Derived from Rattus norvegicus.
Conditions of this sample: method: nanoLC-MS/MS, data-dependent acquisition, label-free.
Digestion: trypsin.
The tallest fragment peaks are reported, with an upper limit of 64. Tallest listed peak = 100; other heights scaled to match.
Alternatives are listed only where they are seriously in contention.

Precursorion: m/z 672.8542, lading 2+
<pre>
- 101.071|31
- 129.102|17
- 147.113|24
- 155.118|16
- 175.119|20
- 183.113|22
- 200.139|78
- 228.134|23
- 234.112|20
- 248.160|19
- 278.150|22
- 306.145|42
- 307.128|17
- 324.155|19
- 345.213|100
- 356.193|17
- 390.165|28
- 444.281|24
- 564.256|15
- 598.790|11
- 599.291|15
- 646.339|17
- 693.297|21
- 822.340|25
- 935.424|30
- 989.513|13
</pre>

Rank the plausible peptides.
NLQETISDVPTK
Confidence in the match: 0.99

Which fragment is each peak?
147.113 y1, 248.160 y2, 345.213 y3, 444.281 y4, 646.339 y6, 989.513 y9, 228.134 b2, 356.193 b3, 129.102 y1-H2O, 200.139 a2, 101.071 imm. Q